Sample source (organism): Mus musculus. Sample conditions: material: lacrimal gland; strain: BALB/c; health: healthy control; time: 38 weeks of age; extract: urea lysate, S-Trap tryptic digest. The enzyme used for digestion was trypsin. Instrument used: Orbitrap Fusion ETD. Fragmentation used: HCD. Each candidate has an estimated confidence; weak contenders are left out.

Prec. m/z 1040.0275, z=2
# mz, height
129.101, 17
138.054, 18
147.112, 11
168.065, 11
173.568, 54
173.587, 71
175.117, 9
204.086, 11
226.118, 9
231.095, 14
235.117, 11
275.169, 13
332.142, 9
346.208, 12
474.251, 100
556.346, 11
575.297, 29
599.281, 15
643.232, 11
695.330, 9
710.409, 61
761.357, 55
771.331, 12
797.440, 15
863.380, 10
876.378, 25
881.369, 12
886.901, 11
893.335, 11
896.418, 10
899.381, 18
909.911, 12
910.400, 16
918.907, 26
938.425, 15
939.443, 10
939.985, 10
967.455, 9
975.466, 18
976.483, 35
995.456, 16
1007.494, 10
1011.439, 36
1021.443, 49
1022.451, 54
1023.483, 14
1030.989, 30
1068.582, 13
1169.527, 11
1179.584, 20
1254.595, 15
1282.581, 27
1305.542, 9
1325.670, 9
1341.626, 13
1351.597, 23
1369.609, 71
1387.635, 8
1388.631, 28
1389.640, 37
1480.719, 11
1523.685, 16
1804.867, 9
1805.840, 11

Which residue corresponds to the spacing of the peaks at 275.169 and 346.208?
The two peaks differ by 71.039; this matches alanine (A), residue mass 71.037.

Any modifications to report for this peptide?
None to report.

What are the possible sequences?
{"AENQRPAEDSALSPGPLAGAK": "99%"}

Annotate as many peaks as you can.
147.11 y1+ | 275.17 y3+ | 346.21 y4+ | 556.35 y6+ | 710.41 y8+ | 797.44 y9+ | 1068.58 y12+ | 939.99 y19++ | 599.28 b5+ | 896.42 b8+ | 1011.44 b9+ | 1169.53 b11+ | 1282.58 b12+ | 1369.61 b13+ | 1523.69 b15+ | 1804.87 b18+ | 129.10 y1-H2O+ | 1351.60 b13-H2O+ | 1254.60 a12+ | 1341.63 a13+

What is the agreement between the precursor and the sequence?
The error is +0.6 ppm, given a calculated m/z of 1040.0269.

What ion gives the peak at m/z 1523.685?
The annotation at m/z 1523.685 is b15+, which stands for the first 15 residues (AENQRPAEDSALSPG), charge 1+.

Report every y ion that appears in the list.
y1, y3, y4, y6, y8, y9, y12 and y19.